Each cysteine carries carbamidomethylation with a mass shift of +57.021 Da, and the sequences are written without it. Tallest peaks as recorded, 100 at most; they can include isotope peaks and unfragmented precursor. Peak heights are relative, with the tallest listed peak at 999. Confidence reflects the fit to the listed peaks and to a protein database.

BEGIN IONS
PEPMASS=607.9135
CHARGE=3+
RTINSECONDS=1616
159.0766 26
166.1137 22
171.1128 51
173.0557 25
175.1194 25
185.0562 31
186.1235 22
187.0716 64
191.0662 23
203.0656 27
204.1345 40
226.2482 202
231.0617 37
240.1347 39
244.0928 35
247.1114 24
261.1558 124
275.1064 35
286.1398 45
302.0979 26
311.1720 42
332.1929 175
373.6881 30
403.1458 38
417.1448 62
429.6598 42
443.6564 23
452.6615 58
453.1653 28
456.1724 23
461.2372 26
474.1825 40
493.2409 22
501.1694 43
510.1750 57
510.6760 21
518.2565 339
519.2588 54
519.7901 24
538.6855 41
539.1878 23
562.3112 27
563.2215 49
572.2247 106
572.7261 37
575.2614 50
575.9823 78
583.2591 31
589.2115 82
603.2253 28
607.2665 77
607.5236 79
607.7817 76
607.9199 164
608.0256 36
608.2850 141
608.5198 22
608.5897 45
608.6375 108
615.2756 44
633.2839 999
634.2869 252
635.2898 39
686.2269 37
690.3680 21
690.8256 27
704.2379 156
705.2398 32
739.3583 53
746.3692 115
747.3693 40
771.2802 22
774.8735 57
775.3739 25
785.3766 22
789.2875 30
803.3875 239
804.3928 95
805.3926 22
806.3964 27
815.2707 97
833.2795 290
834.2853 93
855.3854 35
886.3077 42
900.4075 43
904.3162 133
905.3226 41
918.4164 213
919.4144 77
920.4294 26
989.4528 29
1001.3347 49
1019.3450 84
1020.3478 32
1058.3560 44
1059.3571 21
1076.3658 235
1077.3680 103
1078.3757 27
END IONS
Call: DDKDDDEADGLDGEAGGK
Match probability: 99%
Precursor mass error: +0.1 ppm
Explained intensity: 72%
Termini: one end was not made by the enzyme
Assignments: [(204.13, "y2"), (261.16, "y3"), (332.19, "y4"), (461.24, "y5"), (518.26, "y6"), (633.28, "y7"), (746.37, "y8"), (373.69, "y8++"), (803.39, "y9"), (918.42, "y10"), (989.45, "y11"), (231.06, "b2"), (474.18, "b4"), (589.21, "b5"), (704.24, "b6"), (833.28, "b7"), (417.14, "b7++"), (904.32, "b8"), (452.66, "b8++"), (1019.35, "b9"), (510.18, "b9++"), (1076.37, "b10"), (538.69, "b10++"), (186.12, "y2-H2O"), (615.28, "y7-H2O"), (785.38, "y9-H2O"), (900.41, "y10-H2O"), (456.17, "b4-H2O"), (686.23, "b6-H2O"), (815.27, "b7-H2O"), (886.31, "b8-H2O"), (443.66, "b8-H2O++"), (1001.33, "b9-H2O"), (501.17, "b9-H2O++"), (1058.36, "b10-H2O"), (203.07, "a2"), (159.08, "internal AD-CO"), (171.11, "internal GL"), (173.06, "internal DG"), (187.07, "internal AD"), (244.09, "internal ADG"), (286.14, "internal DGL"), (302.10, "internal DGE"), (453.17, "b8++ isotope"), (510.68, "b9++ isotope"), (519.26, "y6 isotope"), (539.19, "b10++ isotope"), (634.29, "y7 isotope"), (635.29, "y7 2nd isotope"), (705.24, "b6 isotope"), (747.37, "y8 isotope"), (804.39, "y9 isotope"), (805.39, "y9 2nd isotope"), (834.29, "b7 isotope"), (905.32, "b8 isotope"), (919.41, "y10 isotope"), (1020.35, "b9 isotope"), (1059.36, "b10-H2O isotope"), (1077.37, "b10 isotope"), (1078.38, "b10 2nd isotope")]

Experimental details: Sample origin: Arabidopsis thaliana. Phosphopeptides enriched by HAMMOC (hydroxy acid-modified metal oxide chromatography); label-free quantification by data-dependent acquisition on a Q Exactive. Sample details: strain: Col-0; genotype: wild type; material: shoot; treatment: abscisic acid (ABA); dose: 50 µM; time: 90 min; extract: phosphopeptide enrichment (HAMMOC). enzyme=trypsin. Instrument used: Q Exactive. Fragmentation used: HCD.